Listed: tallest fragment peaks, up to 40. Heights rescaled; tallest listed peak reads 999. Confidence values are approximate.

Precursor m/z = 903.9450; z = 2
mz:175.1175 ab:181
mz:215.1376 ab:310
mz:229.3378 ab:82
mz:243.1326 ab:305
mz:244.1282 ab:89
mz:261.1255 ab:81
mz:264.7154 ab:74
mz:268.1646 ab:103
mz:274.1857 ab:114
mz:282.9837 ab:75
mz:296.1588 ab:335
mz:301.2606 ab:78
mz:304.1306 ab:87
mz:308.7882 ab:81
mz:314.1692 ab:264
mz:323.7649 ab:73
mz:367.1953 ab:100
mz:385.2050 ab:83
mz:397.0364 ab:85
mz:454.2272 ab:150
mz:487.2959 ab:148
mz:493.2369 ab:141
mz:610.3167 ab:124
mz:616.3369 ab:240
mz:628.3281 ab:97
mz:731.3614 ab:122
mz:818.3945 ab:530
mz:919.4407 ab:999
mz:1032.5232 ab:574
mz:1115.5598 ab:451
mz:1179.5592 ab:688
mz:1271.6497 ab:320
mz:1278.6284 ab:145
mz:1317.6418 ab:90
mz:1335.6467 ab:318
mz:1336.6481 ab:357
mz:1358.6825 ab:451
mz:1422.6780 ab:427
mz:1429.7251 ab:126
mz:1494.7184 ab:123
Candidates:
1. ELAASGVM[Oxidation]LTSDENVVR, 0.99
Modifications: oxidation on M8 | Calculated mass: 1805.8829 Da | Cleavages seen: 14 of 16 | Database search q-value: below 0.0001 | Stretches of unproven order: E1-L2, N14-V15
Marked peaks: 175.1175 = y1, 215.1376 = a2, 243.1326 = b2, 244.1282 = int. SGV, 261.1255 = int. M[Oxidation]L, 274.1857 = y2, 296.1588 = b3-H2O, 304.1306 = int. GVM[Oxidation], 314.1692 = b3, 367.1953 = b4-H2O, 385.2050 = b4, 454.2272 = b5-H2O, 487.2959 = y4, 610.3167 = b7-H2O, 616.3369 = y5, 628.3281 = b7, 731.3614 = y6, 818.3945 = y7, 919.4407 = y8, 1032.5232 = y9, 1115.5598 = y10-CH4SO, 1179.5592 = y10, 1271.6497 = y12-CH4SO, 1278.6284 = y11, 1317.6418 = y12-H2O, 1335.6467 = y12, 1336.6481 = y12 isotope, 1358.6825 = y13-CH4SO, 1422.6780 = y13, 1429.7251 = y14-CH4SO

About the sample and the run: enzyme=trypsin. Acquisition details: instrument Orbitrap Fusion Lumos, fragmentation HCD.